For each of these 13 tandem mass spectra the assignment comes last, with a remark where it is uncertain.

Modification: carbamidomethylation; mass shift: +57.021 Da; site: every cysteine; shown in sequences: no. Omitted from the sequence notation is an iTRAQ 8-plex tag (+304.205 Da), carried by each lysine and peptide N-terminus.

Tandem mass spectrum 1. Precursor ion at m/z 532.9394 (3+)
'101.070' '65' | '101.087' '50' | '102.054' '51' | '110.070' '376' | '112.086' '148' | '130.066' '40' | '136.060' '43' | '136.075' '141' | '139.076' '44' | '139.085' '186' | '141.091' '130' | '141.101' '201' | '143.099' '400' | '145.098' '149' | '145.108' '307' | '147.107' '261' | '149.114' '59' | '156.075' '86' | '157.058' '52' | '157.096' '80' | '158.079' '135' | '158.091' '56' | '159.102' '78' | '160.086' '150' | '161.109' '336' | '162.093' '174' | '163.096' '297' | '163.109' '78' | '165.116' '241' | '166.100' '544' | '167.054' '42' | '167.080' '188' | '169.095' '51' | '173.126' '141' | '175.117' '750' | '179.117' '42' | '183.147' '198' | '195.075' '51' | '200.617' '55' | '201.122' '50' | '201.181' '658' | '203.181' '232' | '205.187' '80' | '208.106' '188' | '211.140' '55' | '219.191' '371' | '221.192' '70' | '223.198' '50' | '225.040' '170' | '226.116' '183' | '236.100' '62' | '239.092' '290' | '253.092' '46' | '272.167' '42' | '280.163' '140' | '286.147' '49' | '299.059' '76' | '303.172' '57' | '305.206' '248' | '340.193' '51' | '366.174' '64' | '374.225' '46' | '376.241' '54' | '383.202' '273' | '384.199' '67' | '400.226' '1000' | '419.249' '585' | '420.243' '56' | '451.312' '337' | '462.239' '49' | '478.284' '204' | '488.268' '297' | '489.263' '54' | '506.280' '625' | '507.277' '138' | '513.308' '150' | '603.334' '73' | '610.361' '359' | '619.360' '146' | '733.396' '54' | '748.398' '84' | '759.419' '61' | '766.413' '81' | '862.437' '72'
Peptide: NSLNSS[Phospho]PLPQR, probability 95%
Theoretical neutral mass: 1595.7975 Da | Bonds covered: 9 of 10
Peaks accounted for: 400.23 y3+, 175.12 y1+, 506.28 b2+, 419.25 b1+, 610.36 y5+, 488.27 b2-H2O+, 383.20 y3-NH3+, 478.28 a2+, 513.31 y4+, 112.09 immonium R-NH3, 619.36 b3+, 766.41 y7-H3PO4+, 101.07 immonium Q, 303.17 y2+, 158.09 y1-NH3+, 200.62 y3++, 733.40 b4+, 489.26 b2-NH3+, 340.19 y6-H3PO4++, 286.15 y2-NH3+

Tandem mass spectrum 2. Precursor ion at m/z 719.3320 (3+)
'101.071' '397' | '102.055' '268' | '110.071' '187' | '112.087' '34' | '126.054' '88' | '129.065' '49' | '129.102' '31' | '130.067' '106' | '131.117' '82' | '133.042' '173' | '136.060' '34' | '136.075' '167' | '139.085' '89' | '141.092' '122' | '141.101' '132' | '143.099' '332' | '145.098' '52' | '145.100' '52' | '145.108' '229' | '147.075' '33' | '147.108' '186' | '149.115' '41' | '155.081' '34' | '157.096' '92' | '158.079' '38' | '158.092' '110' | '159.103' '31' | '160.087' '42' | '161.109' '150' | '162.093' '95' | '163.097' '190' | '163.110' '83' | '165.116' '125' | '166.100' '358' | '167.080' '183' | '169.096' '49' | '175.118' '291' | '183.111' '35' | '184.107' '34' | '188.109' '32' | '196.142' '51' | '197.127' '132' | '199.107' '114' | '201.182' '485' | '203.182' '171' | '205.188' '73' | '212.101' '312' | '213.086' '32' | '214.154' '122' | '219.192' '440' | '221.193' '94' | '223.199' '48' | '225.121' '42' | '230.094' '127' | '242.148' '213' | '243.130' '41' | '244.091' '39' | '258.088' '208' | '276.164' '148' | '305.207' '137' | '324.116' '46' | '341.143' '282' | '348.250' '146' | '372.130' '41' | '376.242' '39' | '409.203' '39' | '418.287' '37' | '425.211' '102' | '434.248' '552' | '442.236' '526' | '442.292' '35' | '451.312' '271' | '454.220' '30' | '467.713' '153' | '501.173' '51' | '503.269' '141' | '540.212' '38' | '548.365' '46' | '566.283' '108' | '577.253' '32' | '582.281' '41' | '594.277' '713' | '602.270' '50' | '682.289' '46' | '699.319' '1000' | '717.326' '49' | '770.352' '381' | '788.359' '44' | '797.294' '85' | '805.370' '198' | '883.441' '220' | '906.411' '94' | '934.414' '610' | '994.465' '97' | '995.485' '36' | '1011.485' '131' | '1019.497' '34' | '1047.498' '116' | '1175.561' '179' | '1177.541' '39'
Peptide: ECPNEIQIAPCPS[Phospho]TR, probability 95%
Theoretical neutral mass: 2154.9746 Da | Bonds covered: 10 of 14
Peaks accounted for: 699.32 y6-H3PO4+, 594.28 b2+, 934.41 b5+, 434.25 b1+, 442.24 y4-H3PO4+, 101.07 immonium Q, 770.35 y7-H3PO4+, 175.12 y1+, 341.14 internal PNE, 102.06 immonium E, 883.44 y8-H3PO4+, 805.37 b4+, 1175.56 b7+, 133.04 immonium C(cam), 276.16 y2+, 305.21 tag ion, 1011.49 y9-H3PO4+, 1047.50 b6+, 158.09 y1-NH3+, 566.28 a2+, 797.29 y6+, 501.17 internal CPNE, 602.27 y5-H3PO4+, 788.36 b4-NH3+, 582.28 internal PNEIQ, 372.13 internal CPN, 540.21 y4+, 1019.50 a6+, 112.09 immonium R-NH3

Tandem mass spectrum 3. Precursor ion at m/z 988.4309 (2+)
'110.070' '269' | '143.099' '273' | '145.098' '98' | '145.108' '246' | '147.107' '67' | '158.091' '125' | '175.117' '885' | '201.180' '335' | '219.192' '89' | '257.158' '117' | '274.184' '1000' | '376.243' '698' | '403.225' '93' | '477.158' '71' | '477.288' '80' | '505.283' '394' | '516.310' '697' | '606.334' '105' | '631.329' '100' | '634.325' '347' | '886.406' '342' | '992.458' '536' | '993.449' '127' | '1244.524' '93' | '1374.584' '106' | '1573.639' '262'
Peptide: AEEHDYES[Phospho]DLEVR, probability 99%
Theoretical neutral mass: 1974.8515 Da | Bonds covered: 9 of 12
Peaks accounted for: 274.18 y2+, 175.12 y1+, 376.24 b1+, 516.31 y4+, 992.46 y8-H3PO4+, 505.28 b2+, 634.33 b3+, 886.41 b5+, 110.07 immonium H, 1573.64 b10+, 158.09 y1-NH3+, 257.16 y2-NH3+, 606.33 a3+, 631.33 y5+, 1244.52 y10-H3PO4+, 403.23 y3+, 477.29 a2+

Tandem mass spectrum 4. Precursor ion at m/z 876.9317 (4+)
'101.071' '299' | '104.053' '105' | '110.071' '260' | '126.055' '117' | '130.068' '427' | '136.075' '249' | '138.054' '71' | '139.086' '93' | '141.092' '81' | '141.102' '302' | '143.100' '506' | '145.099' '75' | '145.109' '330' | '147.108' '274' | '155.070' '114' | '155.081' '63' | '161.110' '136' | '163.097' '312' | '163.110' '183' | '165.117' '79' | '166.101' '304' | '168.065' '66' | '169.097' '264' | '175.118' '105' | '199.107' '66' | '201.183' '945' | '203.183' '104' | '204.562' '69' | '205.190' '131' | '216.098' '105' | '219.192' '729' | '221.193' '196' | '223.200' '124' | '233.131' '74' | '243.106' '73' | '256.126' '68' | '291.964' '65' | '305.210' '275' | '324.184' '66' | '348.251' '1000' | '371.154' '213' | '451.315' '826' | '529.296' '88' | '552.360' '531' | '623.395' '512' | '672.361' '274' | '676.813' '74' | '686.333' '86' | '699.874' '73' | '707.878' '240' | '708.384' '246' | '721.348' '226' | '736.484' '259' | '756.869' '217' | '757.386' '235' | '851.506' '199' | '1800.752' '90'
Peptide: RGS[Phospho]DELLSQAAVMAPASDNNNQDLATK, probability 55%; RGSDELLS[Phospho]QAAVMAPASDNNNQDLATK, probability 35%
Too few site-determining ions to place the modification firmly.
Peaks accounted for (top candidate): 451.32 y1+, 552.36 y2+, 623.40 y3+, 101.07 immonium Q, 305.21 tag ion, 672.36 b10-H3PO4++, 736.48 y4+, 708.38 b11-H3PO4++ iso1, 707.88 b11-H3PO4++, 721.35 b10++, 756.87 b11++, 371.15 internal PASD, 851.51 y5+, 104.05 immonium M, 529.30 b7-H3PO4++, 676.81 b9-H2O++, 256.13 internal PAS

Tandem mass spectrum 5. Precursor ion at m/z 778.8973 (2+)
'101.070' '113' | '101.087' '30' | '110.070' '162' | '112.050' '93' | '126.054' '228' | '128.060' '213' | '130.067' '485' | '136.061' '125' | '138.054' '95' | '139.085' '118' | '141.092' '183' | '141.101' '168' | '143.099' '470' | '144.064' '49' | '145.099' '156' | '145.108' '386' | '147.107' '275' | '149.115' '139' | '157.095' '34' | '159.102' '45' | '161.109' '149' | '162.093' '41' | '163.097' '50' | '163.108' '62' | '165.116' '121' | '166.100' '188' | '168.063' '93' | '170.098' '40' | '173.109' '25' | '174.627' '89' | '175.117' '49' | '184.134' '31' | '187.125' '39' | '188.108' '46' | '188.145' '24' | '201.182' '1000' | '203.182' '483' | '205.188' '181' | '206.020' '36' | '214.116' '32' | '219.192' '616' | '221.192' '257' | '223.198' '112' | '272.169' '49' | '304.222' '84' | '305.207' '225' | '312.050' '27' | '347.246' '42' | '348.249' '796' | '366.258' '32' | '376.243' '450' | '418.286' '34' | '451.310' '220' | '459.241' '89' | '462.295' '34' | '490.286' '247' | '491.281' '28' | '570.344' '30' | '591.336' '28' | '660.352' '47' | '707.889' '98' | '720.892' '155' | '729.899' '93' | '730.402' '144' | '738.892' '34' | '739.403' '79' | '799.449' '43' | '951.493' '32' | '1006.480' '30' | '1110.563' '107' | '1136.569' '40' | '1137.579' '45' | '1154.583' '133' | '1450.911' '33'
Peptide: ANTS[Phospho]GSGFK, probability 90%
Theoretical neutral mass: 1555.7857 Da | Bonds covered: 5 of 8
Peaks accounted for: 348.25 a1+, 376.24 b1+, 490.29 b2+, 305.21 tag ion, 451.31 y1+, 730.40 precursor-H3PO4++ iso1, 729.90 precursor-H3PO4++, 660.35 b4-H3PO4+, 799.45 y5+, 462.30 a2+, 591.34 b3+

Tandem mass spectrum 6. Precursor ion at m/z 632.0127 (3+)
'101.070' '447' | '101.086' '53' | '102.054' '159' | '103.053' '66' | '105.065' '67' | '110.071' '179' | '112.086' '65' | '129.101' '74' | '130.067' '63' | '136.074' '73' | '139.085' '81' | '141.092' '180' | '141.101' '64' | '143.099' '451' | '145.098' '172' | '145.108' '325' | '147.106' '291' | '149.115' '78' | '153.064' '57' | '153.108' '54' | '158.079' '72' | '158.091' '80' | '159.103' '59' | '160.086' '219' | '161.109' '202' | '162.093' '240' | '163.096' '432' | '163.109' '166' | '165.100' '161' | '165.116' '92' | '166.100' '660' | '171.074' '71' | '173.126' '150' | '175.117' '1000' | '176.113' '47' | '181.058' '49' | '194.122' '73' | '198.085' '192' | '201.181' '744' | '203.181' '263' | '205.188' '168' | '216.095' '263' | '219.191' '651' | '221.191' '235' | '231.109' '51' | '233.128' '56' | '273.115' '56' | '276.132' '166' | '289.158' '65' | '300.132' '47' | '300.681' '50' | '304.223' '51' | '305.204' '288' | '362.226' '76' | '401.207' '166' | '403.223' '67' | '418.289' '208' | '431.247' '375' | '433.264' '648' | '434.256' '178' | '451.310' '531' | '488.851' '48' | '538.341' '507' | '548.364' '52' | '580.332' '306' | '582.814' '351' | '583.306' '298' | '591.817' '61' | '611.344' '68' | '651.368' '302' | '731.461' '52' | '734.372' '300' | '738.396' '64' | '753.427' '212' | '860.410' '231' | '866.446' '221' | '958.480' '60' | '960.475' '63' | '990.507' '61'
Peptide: QFASQFQSQSK, probability 99%
Theoretical neutral mass: 1893.0206 Da | Bonds covered: 8 of 10
Peaks accounted for: 433.26 b1+, 451.31 y1+, 538.34 y2+, 101.07 immonium Q, 580.33 b2+, 651.37 b3+, 866.45 b5+, 753.43 y4+, 738.40 b4+

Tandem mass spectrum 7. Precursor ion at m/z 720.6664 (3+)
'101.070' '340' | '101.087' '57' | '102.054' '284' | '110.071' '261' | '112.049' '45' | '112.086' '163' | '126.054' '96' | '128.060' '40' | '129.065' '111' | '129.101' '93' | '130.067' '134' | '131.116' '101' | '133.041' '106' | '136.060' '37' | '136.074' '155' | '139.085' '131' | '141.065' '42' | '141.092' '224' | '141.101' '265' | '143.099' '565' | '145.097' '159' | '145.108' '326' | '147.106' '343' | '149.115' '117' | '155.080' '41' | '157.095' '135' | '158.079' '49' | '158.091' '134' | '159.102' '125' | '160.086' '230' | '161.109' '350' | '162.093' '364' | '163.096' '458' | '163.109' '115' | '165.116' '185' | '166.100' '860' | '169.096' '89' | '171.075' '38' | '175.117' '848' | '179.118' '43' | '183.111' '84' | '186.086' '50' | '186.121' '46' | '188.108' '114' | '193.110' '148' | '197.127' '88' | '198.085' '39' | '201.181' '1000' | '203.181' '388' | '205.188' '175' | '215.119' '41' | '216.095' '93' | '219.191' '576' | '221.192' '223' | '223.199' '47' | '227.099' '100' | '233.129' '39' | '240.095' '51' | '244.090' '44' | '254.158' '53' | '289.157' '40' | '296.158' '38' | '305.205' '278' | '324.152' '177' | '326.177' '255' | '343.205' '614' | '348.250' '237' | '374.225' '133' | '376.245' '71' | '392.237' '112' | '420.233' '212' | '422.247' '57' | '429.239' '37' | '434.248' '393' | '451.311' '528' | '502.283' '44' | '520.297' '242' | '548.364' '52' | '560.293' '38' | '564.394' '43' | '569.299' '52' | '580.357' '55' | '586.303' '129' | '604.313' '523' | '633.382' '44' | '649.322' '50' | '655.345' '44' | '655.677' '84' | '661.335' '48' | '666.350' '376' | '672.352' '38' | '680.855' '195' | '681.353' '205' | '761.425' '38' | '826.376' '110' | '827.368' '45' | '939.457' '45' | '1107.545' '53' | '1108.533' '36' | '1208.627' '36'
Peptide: ETS[Phospho]PRVS[Phospho]LCPPEPAR, probability 95%; ET[Phospho]SPRVS[Phospho]LCPPEPAR, probability 5%
Too few site-determining ions to place the modification firmly.
Theoretical neutral mass: 2158.9790 Da | Bonds covered: 7 of 14
Peaks accounted for (top candidate): 175.12 y1+, 343.21 y3+, 604.31 b3-H3PO4+, 434.25 b1+, 666.35 y6+, 102.05 immonium E, 326.18 y3-NH3+, 681.35 y12-H3PO4++ iso1, 680.86 y12-H3PO4++, 324.15 internal PPE, 112.09 immonium R-NH3, 158.09 y1-NH3+, 826.38 y7+, 133.04 immonium C(cam), 1107.55 y10-H3PO4+, 569.30 y5+, 649.32 y6-NH3+, 939.46 y8+, 429.24 b5-H3PO4++

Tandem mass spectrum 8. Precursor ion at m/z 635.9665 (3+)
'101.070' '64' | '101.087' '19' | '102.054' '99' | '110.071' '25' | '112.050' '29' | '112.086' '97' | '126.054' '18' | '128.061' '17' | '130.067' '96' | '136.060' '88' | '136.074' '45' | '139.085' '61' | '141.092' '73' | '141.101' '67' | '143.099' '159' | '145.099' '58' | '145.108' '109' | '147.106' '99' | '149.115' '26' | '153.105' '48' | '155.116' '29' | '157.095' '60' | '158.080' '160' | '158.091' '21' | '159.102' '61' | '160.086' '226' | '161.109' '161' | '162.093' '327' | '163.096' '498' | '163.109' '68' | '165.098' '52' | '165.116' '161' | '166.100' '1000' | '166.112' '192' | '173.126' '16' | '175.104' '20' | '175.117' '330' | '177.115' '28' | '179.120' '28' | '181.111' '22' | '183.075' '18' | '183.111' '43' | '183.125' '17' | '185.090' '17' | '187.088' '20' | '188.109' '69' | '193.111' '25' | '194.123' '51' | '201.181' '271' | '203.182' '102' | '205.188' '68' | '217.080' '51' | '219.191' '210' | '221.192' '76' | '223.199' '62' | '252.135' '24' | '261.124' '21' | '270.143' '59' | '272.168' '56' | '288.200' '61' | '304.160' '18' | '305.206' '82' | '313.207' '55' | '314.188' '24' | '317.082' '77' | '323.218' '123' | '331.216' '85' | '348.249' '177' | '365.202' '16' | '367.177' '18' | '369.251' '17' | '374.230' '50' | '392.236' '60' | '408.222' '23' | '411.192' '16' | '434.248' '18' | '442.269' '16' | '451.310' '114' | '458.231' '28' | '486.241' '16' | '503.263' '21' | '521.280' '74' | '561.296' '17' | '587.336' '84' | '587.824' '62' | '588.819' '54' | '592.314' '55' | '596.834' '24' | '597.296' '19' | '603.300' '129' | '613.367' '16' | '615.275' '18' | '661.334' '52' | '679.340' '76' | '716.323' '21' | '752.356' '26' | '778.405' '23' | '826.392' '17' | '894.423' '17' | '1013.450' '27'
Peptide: SEASVDS[Phospho]ITEGDRR, probability 90%
Theoretical neutral mass: 1904.8784 Da | Bonds covered: 9 of 13
Peaks accounted for: 175.12 y1+, 166.11 y2++, 603.30 precursor-H3PO4+++, 102.05 immonium E, 112.09 immonium R-NH3, 331.22 y2+, 679.34 b4+, 521.28 b2+, 392.24 b1+, 592.31 b3+, 313.21 y2-H2O+, 661.33 b4-H2O+, 458.23 y8-H3PO4++, 314.19 y2-NH3+, 252.14 y4++, 778.41 b5+, 158.09 y1-NH3+, 503.26 y4+, 716.32 y6-NH3+, 615.28 y5-NH3+, 367.18 y6++, 486.24 y4-NH3+

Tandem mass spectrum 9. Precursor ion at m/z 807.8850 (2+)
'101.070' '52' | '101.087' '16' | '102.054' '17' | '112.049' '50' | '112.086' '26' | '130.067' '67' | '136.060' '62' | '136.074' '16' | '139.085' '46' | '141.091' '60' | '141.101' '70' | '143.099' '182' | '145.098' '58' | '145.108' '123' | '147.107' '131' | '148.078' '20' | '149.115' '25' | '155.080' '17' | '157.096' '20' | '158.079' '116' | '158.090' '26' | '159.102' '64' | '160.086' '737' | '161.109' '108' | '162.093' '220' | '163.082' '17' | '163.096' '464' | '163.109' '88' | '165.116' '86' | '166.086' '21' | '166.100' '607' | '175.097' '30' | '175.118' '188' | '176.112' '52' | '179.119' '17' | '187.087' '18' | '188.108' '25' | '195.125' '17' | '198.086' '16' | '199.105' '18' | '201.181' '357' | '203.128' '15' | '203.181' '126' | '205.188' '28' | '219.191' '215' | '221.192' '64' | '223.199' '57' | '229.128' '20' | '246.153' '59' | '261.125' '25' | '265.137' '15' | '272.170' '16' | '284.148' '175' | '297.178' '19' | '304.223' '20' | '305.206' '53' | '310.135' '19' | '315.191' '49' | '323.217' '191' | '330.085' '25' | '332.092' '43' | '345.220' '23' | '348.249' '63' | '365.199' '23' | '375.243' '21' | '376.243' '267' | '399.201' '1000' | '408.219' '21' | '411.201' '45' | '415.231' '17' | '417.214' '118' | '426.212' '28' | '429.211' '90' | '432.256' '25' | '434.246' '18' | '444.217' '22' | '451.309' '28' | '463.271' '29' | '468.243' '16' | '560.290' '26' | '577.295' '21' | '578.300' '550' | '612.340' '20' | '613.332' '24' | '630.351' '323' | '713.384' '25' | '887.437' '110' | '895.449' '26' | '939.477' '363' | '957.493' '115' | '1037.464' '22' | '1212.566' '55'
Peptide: ASDPET[Phospho]PTSVAR, probability 99%
Theoretical neutral mass: 1613.7605 Da | Bonds covered: 8 of 11
Peaks accounted for: 578.30 b3+, 939.48 y9-H3PO4+, 630.35 y6+, 376.24 b1+, 175.12 y1+, 887.44 b6-H3PO4+, 348.25 a1+, 246.15 y2+, 463.27 b2+, 560.29 b3-H2O+, 112.09 immonium R-NH3, 158.09 y1-NH3+, 713.38 y7-H3PO4+, 432.26 y4+, 613.33 y6-NH3+, 345.22 y3+, 1037.46 y9+, 229.13 y2-NH3+, 612.34 y6-H2O+, 415.23 y4-NH3+, 102.05 immonium E

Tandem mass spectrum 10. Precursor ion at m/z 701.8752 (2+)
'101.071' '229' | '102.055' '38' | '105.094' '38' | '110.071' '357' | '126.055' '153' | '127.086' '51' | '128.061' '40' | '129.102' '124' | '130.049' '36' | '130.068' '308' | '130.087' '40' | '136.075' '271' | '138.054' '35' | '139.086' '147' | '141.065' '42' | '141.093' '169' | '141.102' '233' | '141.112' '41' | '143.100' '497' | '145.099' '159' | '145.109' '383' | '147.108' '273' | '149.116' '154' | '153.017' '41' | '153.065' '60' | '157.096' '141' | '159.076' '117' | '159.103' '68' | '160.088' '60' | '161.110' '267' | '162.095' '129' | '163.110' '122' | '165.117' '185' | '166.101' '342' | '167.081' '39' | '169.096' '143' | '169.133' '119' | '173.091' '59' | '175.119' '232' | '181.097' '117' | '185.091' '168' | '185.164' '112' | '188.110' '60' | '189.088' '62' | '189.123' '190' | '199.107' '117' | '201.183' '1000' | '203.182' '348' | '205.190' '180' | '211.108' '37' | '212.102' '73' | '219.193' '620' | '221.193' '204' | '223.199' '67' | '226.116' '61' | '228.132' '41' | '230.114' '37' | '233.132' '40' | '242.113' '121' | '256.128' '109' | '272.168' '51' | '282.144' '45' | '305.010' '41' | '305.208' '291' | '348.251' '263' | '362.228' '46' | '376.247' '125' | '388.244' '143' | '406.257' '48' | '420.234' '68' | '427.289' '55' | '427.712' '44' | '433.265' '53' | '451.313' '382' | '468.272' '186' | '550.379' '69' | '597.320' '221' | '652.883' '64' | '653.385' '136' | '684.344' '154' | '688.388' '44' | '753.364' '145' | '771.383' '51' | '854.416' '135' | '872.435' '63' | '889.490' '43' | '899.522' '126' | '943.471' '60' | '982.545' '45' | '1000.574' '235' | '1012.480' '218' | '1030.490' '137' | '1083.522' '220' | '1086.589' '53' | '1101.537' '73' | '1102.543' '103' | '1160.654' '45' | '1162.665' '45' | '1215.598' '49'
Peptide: YESSTASALVA, probability 90%
Theoretical neutral mass: 1401.7294 Da | Bonds covered: 9 of 10
Peaks accounted for: 136.08 immonium Y, 597.32 b2+, 1083.52 b8-H2O+, 1012.48 b7-H2O+, 189.12 y2+, 468.27 b1+, 684.34 b3+, 753.36 b4-H2O+, 1030.49 b7+, 854.42 b5-H2O+, 1101.54 b8+, 872.44 b5+, 943.47 b6+, 771.38 b4+, 102.06 immonium E

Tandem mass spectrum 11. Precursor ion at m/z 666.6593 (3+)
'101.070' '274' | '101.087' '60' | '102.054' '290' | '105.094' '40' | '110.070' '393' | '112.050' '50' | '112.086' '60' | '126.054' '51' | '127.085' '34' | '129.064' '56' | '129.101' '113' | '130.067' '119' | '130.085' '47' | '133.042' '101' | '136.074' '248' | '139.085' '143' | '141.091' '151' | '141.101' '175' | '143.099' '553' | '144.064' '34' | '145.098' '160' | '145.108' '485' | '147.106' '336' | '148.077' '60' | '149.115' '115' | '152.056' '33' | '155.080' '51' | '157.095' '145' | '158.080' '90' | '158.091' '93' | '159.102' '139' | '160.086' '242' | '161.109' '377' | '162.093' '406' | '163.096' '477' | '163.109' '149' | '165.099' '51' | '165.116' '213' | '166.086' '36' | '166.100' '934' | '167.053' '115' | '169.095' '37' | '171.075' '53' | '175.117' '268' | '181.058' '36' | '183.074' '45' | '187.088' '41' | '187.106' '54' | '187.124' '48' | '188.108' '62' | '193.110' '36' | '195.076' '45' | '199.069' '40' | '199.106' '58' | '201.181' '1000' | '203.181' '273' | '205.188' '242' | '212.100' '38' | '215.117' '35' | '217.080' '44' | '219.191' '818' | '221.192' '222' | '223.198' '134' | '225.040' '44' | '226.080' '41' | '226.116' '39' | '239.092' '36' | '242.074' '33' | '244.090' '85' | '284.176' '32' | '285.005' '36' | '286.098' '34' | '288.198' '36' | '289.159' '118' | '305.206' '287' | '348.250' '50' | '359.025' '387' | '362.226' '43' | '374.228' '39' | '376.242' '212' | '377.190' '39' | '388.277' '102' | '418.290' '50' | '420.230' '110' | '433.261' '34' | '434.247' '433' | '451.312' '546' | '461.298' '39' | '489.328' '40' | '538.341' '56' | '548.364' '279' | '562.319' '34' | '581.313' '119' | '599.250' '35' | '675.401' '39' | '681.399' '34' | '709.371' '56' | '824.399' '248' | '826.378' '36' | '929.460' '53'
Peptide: EFQDVS[Phospho]TDGSPK, probability 40%; EFQDVSTDGS[Phospho]PK, probability 30%; EFQDVST[Phospho]DGSPK, probability 20%
Too few site-determining ions to place the modification firmly.
Peaks accounted for (top candidate): 451.31 y1+, 434.25 b1+, 102.05 immonium E, 305.21 tag ion, 548.36 y2+, 101.07 immonium Q, 824.40 b4+, 581.31 b2+, 709.37 b3+

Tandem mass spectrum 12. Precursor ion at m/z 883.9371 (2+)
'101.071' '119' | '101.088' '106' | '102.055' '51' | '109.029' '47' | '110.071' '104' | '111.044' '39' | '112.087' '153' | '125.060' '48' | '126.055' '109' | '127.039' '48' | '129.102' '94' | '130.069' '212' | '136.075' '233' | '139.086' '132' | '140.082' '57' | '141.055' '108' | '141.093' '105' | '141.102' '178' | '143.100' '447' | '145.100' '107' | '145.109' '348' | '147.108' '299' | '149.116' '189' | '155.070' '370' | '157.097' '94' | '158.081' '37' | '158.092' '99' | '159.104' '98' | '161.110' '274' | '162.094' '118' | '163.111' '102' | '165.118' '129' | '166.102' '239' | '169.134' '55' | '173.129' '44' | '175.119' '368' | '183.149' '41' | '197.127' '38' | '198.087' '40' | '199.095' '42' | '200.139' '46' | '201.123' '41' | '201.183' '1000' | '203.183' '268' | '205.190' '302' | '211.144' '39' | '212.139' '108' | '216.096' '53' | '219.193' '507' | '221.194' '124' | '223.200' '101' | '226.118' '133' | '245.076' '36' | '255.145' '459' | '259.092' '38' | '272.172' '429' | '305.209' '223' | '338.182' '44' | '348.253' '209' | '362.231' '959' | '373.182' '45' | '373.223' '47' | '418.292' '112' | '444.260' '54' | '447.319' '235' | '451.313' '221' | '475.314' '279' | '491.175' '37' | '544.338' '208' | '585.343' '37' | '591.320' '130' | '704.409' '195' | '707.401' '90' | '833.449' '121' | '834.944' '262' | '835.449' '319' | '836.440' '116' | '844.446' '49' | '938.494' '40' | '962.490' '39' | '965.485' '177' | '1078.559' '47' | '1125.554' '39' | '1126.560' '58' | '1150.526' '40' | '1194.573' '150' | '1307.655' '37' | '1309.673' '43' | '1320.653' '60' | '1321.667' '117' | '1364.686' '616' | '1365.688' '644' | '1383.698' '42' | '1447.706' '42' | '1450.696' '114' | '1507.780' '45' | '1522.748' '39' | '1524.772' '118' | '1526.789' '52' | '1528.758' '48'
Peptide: GIS[Phospho]YEEIFATPR, probability 99%
Theoretical neutral mass: 1765.8595 Da | Bonds covered: 11 of 11
Peaks accounted for: 362.23 b1+, 255.15 y2-NH3+, 272.17 y2+, 175.12 y1+, 835.45 precursor-H3PO4++ iso1, 475.31 b2+, 834.94 precursor-H3PO4++, 447.32 a2+, 136.08 immonium Y, 544.34 b3-H3PO4+, 704.41 y6+, 965.49 b6-H3PO4+, 112.09 immonium R-NH3, 1194.57 y10-H3PO4+, 591.32 y5+, 833.45 y7+, 836.44 b5-H3PO4+, 158.09 y1-NH3+, 707.40 b4-H3PO4+, 444.26 y4+, 102.06 immonium E, 373.22 y3+, 1078.56 b7-H3PO4+, 962.49 y8+, 1125.55 y9+, 1307.66 y11-H3PO4+

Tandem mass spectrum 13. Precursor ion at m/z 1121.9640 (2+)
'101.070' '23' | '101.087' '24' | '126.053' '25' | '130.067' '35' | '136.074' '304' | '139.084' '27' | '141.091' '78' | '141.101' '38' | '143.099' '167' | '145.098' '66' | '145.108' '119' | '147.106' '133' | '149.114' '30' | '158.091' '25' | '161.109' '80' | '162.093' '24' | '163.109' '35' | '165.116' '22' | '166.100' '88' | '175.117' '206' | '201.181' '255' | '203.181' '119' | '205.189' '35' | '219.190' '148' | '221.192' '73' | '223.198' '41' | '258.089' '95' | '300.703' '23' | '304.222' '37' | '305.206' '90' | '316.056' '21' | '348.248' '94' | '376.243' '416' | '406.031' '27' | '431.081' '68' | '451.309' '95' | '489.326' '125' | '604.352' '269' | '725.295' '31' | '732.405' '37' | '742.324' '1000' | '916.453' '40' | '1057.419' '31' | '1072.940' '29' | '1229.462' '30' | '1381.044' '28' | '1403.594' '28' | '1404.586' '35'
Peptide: ALDQS[Phospho]DGDEADPCYFR, probability 90%
Theoretical neutral mass: 2241.9192 Da | Bonds covered: 8 of 15
Peaks accounted for: 742.32 y5+, 376.24 b1+, 136.07 immonium Y, 604.35 b3+, 175.12 y1+, 489.33 b2+, 258.09 internal PC, 348.25 a1+, 305.21 tag ion, 916.45 b6-H3PO4+, 732.41 b4+, 1404.59 b11-H3PO4+ iso1, 725.30 y5-NH3+, 1057.42 y8+, 1229.46 y10+, 1403.59 b11-H3PO4+, 158.09 y1-NH3+, 101.07 immonium Q

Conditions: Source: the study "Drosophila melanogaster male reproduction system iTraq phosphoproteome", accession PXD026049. The sample is from Drosophila melanogaster. The study asks how Wolbachia (wMel) infection changes the phosphoproteome of the male reproductive system of Drosophila melanogaster, in relation to spermatogenesis. Male reproductive systems from Wolbachia-infected flies and uninfected (Wolbachia-free) flies were compared in three biological replicates each using iTRAQ labelling and phosphopeptide enrichment. Sample details: material: male reproductive system (testis, accessory gland, ejaculatory duct, ejaculatory bulb); extract: TiO2 phosphopeptide enrichment; mixed conditions: Wolbachia wMel-infected and uninfected males, 3 replicates each. Cleavage enzyme: trypsin. Instrument and fragmentation method: Q Exactive HF, HCD.